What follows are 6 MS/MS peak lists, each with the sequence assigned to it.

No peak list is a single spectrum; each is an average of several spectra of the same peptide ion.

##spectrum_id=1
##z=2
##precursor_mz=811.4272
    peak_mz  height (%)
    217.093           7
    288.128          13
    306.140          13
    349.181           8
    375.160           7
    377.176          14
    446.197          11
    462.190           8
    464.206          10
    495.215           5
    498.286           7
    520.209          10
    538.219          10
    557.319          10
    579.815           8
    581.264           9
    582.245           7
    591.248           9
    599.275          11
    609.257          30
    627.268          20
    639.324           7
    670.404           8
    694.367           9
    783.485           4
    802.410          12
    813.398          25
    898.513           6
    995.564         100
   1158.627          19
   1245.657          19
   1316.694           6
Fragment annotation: 995.564 (y9) | 609.257 (b6-H2O) | 627.268 (b6) | 1158.627 (y10) | 1245.657 (y11) | 377.176 (b4) | 288.128 (b3-H2O) | 306.140 (b3) | 802.410 (prec-H2O++) | 446.197 (b5-H2O) | 599.275 (a6) | 557.319 (y5) | 464.206 (b5) | 694.367 (y13++) | 349.181 (a4) | 579.815 (y10++) | 670.404 (y6) | 639.324 (PDLIEA internal) | 498.286 (y9++) | 217.093 (b2-H2O) | 1316.694 (y12) | 898.513 (y8) | 783.485 (y7)
Possible identities:
1. FSAASYPDLIEALPK	0.99
Calculated mass: 1620.8399 Da

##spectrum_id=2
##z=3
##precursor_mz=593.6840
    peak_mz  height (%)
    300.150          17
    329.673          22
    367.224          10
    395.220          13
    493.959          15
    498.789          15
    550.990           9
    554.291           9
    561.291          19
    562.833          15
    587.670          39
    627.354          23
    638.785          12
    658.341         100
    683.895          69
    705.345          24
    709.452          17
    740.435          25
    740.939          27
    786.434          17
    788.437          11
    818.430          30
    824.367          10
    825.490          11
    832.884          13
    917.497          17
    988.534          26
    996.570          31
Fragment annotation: 658.341 (y6) | 683.895 (y12++) | 587.670 (prec-H2O+++) | 996.570 (y9) | 740.939 (y13++ isotope) | 740.435 (y13++) | 627.354 (y11++) | 329.673 (y6++) | 561.291 (y5) | 300.150 (b3) | 786.434 (y7) | 493.959 (y13+++) | 498.789 (y9++) | 562.833 (y10++) | 395.220 (b4-H2O) | 825.490 (y15++)
Possible identities:
1. EGLILEKPIKPGESLR	0.99
Calculated mass: 1778.0302 Da

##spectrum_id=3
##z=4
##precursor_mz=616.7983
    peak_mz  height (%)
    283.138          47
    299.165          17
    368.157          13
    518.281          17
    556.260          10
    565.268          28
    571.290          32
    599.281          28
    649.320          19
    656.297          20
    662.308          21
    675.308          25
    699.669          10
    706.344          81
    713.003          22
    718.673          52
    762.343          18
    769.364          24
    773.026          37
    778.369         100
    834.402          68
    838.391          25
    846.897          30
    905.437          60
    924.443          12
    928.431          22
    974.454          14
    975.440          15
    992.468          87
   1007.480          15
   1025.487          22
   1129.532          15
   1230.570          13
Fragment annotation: 778.369 (y14++) | 992.468 (y9) | 706.344 (y6) | 834.402 (y7) | 905.437 (y8) | 718.673 (y19+++) | 283.138 (a2) | 773.026 (y20+++) | 846.897 (y15++) | 565.268 (y10++) | 838.391 (y15-NH3++) | 769.364 (y14-H2O++) | 928.431 (y16++) | 649.320 (y5) | 299.165 (GLQ internal) | 518.281 (y4) | 1129.532 (y10) | 975.440 (y9-NH3) | 974.454 (y9-H2O) | 368.157 (b3) | 1230.570 (y11) | 699.669 (y18+++) | 556.260 (y10-H2O++)
Possible identities:
1. FYGLQYHPEVTHSAQGMETLR	0.99
Calculated mass: 2463.1641 Da

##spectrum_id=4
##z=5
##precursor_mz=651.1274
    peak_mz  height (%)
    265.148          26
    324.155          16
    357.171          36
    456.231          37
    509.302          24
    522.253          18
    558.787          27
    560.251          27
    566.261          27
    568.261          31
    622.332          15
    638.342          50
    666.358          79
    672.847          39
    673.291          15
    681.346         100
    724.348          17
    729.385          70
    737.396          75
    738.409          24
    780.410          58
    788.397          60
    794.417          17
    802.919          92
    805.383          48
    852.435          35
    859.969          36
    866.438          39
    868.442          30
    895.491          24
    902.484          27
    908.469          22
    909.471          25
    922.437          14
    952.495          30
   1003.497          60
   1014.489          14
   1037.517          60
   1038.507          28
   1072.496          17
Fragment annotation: 802.919 (y14++) | 666.358 (y6) | 737.396 (y7) | 729.385 (y13++) | 1003.497 (b12) | 805.383 (b10) | 866.438 (y8) | 672.847 (y12++) | 456.231 (y4) | 357.171 (APTS internal) | 952.495 (y17++) | 566.261 (b7) | 558.787 (y10++) | 738.409 (y7 isotope) | 794.417 (y14-NH3++) | 1072.496 (b13-H2O)
Possible identities:
1. GAAASAHPAAPTSEEDALFIDLLHEAPLSGHR	0.90
Calculated mass: 3250.6007 Da

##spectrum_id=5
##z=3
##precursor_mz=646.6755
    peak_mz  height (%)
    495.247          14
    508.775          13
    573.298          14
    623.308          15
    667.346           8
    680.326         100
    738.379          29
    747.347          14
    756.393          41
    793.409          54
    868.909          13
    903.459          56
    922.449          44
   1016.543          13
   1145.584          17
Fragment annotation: 680.326 (y6) | 903.459 (b8) | 793.409 (y7) | 922.449 (y8) | 756.393 (b7) | 738.379 (b7-H2O) | 1145.584 (b10) | 623.308 (y5) | 495.247 (y4) | 573.298 (b10++) | 1016.543 (b9) | 508.775 (b9++) | 667.346 (b6-H2O)
Possible identities:
1. FHLVSTAFLELGQGYQK	0.90
Calculated mass: 1937.0047 Da

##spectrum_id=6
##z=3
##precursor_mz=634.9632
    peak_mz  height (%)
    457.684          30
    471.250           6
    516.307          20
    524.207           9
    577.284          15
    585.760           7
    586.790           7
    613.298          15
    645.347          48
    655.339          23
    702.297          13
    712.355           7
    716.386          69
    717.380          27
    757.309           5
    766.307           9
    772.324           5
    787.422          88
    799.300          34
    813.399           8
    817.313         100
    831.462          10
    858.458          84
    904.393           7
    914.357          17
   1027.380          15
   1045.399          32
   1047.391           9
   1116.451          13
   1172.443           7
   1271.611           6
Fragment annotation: 817.313 (b7) | 787.422 (y8) | 858.458 (y9) | 716.386 (y7) | 645.347 (y6) | 799.300 (b7-H2O) | 1045.399 (b9) | 457.684 (b8++) | 717.380 (y7 isotope) | 516.307 (y5) | 914.357 (b8) | 1027.380 (b9-H2O) | 702.297 (b6) | 1116.451 (b10)
Possible identities:
1. EGEKEEDPMAAAEAQAVK	0.90
Calculated mass: 1901.8677 Da

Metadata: Sample organism: Zea mays. The technique used to fragment the peptides was CID.